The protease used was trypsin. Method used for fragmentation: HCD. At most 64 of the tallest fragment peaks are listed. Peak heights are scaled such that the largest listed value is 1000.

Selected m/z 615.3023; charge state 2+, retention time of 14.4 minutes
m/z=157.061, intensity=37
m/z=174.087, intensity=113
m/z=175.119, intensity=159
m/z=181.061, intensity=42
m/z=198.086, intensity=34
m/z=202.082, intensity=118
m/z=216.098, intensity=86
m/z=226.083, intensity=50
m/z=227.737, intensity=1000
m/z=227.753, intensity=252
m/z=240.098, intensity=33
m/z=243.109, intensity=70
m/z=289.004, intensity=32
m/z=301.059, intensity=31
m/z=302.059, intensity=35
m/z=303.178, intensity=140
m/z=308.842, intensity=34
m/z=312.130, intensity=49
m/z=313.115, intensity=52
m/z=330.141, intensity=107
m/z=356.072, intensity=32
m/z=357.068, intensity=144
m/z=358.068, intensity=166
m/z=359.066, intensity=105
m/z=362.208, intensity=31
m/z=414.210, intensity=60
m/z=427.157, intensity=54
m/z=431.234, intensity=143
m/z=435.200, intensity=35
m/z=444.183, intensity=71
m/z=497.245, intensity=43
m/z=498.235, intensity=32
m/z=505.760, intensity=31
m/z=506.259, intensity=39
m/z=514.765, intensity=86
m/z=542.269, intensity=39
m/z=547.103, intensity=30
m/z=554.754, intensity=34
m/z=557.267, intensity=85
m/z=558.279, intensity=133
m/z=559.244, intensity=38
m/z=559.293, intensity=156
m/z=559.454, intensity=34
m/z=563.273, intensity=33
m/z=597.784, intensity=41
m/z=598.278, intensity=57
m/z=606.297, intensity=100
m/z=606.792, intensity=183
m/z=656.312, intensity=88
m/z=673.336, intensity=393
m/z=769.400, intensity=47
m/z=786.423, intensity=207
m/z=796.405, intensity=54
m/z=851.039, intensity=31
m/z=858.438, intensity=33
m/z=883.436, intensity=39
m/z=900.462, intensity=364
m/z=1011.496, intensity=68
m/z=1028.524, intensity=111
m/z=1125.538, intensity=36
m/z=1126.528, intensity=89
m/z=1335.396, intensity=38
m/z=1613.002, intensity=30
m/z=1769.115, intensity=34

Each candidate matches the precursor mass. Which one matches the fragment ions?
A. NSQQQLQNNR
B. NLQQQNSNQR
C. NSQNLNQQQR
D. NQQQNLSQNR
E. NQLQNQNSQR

C: NSQNLNQQQR. Looking at matched b and y ions, we get 7 for A, 3 for B, 14 for C, 3 for D and 4 for E.

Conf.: 0.99
Peak labels: 175.119 is y1; 303.178 is y2; 431.234 is y3; 559.293 is y4; 673.336 is y5; 786.423 is y6; 900.462 is y7; 1028.524 is y8; 514.765 is y8++; 558.279 is y9++; 202.082 is b2; 330.141 is b3; 444.183 is b4; 557.267 is b5; 414.210 is y3-NH3; 542.269 is y4-NH3; 656.312 is y5-NH3; 769.400 is y6-NH3; 883.436 is y7-NH3; 1011.496 is y8-NH3; 312.130 is b3-H2O; 313.115 is b3-NH3; 427.157 is b4-NH3; 174.087 is a2; 606.297 is precursor-H2O++; 606.792 is precursor-NH3++; 198.086 is int SQ-H2O; 216.098 is int SQ; 243.109 is int QN